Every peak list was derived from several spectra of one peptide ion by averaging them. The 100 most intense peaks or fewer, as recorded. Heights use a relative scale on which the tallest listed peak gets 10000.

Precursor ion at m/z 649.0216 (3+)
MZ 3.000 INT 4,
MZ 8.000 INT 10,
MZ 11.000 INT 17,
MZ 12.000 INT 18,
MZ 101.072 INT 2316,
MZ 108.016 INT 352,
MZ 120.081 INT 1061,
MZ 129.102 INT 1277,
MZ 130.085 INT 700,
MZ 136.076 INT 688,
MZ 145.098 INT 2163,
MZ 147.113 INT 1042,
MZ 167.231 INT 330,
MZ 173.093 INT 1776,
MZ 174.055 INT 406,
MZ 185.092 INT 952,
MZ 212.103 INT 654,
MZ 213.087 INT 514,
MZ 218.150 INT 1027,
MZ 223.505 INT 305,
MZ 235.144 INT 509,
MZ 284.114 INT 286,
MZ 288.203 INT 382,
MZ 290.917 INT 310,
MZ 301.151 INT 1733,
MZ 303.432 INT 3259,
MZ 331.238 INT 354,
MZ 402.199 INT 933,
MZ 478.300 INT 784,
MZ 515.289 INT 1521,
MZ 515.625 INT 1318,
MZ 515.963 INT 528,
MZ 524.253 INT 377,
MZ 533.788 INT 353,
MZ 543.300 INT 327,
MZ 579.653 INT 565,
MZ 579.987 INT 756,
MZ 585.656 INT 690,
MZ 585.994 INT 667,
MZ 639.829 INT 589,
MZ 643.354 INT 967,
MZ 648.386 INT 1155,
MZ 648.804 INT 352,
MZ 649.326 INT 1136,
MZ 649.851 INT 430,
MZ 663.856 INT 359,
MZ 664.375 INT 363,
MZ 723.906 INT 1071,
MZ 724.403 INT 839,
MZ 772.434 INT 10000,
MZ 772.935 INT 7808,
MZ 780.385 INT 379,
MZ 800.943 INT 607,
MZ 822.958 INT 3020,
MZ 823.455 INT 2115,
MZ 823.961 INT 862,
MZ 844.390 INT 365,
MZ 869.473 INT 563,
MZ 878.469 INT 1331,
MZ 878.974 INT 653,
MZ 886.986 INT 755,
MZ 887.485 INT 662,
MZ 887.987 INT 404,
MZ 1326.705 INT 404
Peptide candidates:
1) TAQTPGGTGALRVAADFLAK	90%
PTMs: none; Theoretical neutral mass: 1944.0429 Da; Intensity explained: 66%; Bond coverage: 7 of 19; Stretches of unproven order: T1-A2, G6-D16, F17-L18
Peak identities: y16++ = 772.434 | y16++ M+1 = 772.935 | y17++ = 822.958 | Q immonium = 101.072 | a2 = 145.098 | y17++ M+1 = 823.455 | b2 = 173.093 | b3 = 301.151 | y18-NH3++ = 878.469 | y1-H2O = 129.102 | y15++ = 723.906 | F immonium = 120.081 | y1 = 147.113 | y2 = 218.150 | b4 = 402.199 | y17++ M+2 = 823.961 | y15++ M+1 = 724.403 | y4 = 478.300 | y18++ = 886.986 | y1-NH3 = 130.085 | y18++ M+1 = 887.485 | PGG internal = 212.103 | y18-NH3++ M+1 = 878.974 | y18++ M+2 = 887.987

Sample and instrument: In terms of species, the sample is from Escherichia coli. MS/MS fragmentation: HCD.